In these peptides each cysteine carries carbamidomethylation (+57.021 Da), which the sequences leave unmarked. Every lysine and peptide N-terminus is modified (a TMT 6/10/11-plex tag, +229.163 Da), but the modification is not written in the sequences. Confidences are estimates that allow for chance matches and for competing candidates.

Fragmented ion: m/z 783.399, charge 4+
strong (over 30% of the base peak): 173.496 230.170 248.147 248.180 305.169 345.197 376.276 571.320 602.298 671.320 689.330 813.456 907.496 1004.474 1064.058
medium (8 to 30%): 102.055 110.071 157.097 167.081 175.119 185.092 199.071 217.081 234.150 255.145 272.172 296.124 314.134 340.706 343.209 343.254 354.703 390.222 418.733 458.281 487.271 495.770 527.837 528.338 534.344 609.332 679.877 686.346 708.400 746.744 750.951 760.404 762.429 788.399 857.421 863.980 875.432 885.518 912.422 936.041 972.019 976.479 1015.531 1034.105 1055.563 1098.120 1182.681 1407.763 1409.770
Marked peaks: Imm-E = 102.055, int PS-CO = 157.097, int PS-H2O = 167.081, y1+ = 175.119, int PS = 185.092, int SE-H2O = 199.071, int SE = 217.081, cleaved tag = 230.170, y2-NH3+ = 255.145, y2+ = 272.172, int SEP-H2O = 296.124, int SEP = 314.134, y3+ = 343.209, b1+ = 345.197, b3+ = 487.271, y5+ = 571.320, b4+ = 602.298, b5-H2O+ = 671.320, y10++ = 679.877, y6+ = 686.346, b5+ = 689.330, a6+ = 760.404, b6+ = 788.399, y13++ = 813.456, b7-H2O+ = 857.421, y14++ = 863.980, b7+ = 875.432, y15++ = 907.496, y16++ = 972.019, a8+ = 976.479, b8+ = 1004.474, y17++ = 1015.531, y18++ = 1064.058
Possible peptides:
1. N[Deamidated]AADSVSEPSESTGPITVKDDVEAPR | 99%
PTMs: deamidation on N1 | Calculated mass: 3129.5719 Da | Explained intensity: 59% | Cleavages seen: 18 of 25 | Stretches of unproven order: G14-I16, T17-D20, V22-E23

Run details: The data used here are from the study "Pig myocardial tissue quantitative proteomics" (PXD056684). The analysed material came from Sus scrofa domesticus. Recorded for this sample: strain: Large White; material: myocardial tissue. Protease: trypsin. Fragmentation: HCD; instrument: Orbitrap Fusion.